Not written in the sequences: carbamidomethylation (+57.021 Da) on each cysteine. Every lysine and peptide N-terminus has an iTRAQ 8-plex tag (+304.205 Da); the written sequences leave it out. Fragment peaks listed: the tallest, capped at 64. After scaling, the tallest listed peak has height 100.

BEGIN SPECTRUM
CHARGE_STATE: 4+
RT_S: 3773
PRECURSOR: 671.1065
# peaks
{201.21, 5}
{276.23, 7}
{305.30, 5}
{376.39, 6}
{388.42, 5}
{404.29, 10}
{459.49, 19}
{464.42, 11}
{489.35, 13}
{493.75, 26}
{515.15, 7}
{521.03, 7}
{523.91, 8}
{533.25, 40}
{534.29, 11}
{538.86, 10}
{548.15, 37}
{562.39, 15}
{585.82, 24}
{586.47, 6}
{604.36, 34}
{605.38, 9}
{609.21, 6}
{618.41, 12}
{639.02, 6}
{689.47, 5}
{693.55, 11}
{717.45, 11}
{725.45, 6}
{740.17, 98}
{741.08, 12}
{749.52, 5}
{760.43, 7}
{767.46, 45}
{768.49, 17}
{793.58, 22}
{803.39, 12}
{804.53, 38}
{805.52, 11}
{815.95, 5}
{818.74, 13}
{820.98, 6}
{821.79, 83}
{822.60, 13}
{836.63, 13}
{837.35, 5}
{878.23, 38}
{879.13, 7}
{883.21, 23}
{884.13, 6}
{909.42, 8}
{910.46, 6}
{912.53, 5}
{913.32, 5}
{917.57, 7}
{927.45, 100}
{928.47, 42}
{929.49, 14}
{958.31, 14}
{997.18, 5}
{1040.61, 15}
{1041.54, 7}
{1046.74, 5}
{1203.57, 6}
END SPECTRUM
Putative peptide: AIEADIEKYICYAEQTR
How sure: 99%
Modifications: only the fixed ones
Formula: C104[13C]14H189N29[15N]2O37S
Monoisotopic mass: 2680.3992 Da
Error: -0.9 ppm
Cleavages seen: 15 of 16
Protein: 5'-nucleotidase domain containing 3 (Nt5dc3, D3ZAI6)
Measured neutral mass: 2680.397 Da
Stretches of unproven order: T16-R17
Peak labels: 276.23 is y2 +TR, 404.29 is y3 +Q, 533.25 is y4 +E, 604.36 is y5 +A, 767.46 is y6 +Y, 927.45 is y7 +C, 464.42 is y7^2, 1040.61 is y8 +I, 521.03 is y8^2, 1203.57 is y9 +Y, 818.74 is y10^2 +K, 883.21 is y11^2 +E, 997.18 is y13^2 +DI, 376.39 is b1 +A, 489.35 is b2 +I, 618.41 is b3 +E, 689.47 is b4 +A, 804.53 is b5 +D, 917.57 is b6 +I, 459.49 is b6^2, 1046.74 is b7 +E, 523.91 is b7^2, 740.17 is b8^2 +K, 821.79 is b9^2 +Y, 878.23 is b10^2 +I, 958.31 is b11^2 +C, 909.42 is y7-H2O, 534.29 is y4 iso1, 605.38 is y5 iso1, 768.49 is y6 iso1, 805.52 is b5 iso1, 928.47 is y7 iso1, 1041.54 is y8 iso1

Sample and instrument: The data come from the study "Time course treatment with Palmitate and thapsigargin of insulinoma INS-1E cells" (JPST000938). Taxonomy: Rattus rattus. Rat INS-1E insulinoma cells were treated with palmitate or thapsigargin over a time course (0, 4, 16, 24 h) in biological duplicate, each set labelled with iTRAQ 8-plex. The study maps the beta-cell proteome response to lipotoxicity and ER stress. Experimental condition: material: INS-1E insulinoma cells; strain: INS-1E. Proteolysis: trypsin. Tandem mass spectra were obtained on LTQ Orbitrap Velos by means of CID fragmentation. Low-resolution MS/MS; allow 0.5 m/z on fragment masses.